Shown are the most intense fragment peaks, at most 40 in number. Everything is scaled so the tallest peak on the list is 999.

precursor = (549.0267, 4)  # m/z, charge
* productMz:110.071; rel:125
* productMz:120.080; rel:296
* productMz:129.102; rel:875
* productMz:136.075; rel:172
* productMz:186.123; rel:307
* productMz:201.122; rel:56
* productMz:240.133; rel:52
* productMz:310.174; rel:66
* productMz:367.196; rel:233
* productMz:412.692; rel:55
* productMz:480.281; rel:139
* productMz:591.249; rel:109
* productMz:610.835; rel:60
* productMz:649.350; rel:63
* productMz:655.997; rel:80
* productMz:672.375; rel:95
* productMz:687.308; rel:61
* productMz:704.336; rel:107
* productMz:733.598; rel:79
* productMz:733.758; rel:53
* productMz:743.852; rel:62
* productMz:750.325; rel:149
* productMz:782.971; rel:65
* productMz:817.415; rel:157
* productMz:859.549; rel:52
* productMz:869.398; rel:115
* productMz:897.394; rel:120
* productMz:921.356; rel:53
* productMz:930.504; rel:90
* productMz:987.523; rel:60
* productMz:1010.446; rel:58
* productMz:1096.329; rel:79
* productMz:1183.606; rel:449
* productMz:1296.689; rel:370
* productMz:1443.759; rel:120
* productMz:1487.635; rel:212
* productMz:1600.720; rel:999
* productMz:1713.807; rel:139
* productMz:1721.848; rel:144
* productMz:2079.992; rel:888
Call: LDDKDYFLFRDGDILGKY - 99%
Modifications: none | Molecular formula: C102H149N23O31 | Monoisotopic mass: 2192.0790 Da | Precursor mass error: -0.6 ppm | Matched intensity: 64% | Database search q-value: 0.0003 | Neutral mass: 2192.078 Da | Order not fixed by the main ion series: D2-K4, D5-Y6, F9-D13, K17-Y18
Matched peaks: 1600.720 b13, 2079.992 y17, 1183.606 y10, 1296.689 y11, 186.123 internal GK, 120.080 imm F, 367.196 y3, 136.075 imm Y, 750.325 b6, 1721.848 y14, 480.281 y4, 1713.807 b14, 897.394 b7, 1443.759 y12, 869.398 a7, 310.174 y2, 201.122 a2

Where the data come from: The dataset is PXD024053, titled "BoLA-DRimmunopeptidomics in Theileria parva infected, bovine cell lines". The biological material was derived from Bos taurus. Immunopeptidomics of Theileria parva-infected bovine lymphocyte cell lines with defined BoLA genotypes, to identify parasite peptides presented by BoLA-I and BoLA-DR as candidate T-cell antigens. These runs hold BoLA-DR (ILA-21) eluted peptides from individual cell lines, split into pooled odd and even HPLC fractions. Protease digestion: not performed.